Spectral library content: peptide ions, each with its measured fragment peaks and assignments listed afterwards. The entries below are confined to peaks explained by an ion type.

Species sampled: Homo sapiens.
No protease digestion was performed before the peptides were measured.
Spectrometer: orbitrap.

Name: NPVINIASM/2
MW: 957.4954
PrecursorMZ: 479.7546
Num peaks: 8
70.066 29 imm. P
72.082 26 imm. V
86.097 100 imm. L/I
150.059 56 y1
212.104 7 b2
237.091 30 y2
311.174 8 b3
538.300 13 b5
Posterior probability: 99%

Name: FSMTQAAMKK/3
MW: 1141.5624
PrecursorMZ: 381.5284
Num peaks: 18
84.045 16 imm. Q-NH3
84.081 12 imm. K-NH3
101.071 8 imm. Q
104.053 9 imm. M
120.081 100 imm. F
129.102 30 y1-H2O
130.087 11 y1-NH3
147.113 21 y1
207.113 8 a2
235.107 4 b2
275.207 3 y2
389.218 3 y7(2+)
477.285 5 y4
498.252 3 y9(2+)
548.323 12 y5
659.355 3 y6-NH3
676.381 4 y6
777.432 19 y7
Posterior probability: 99%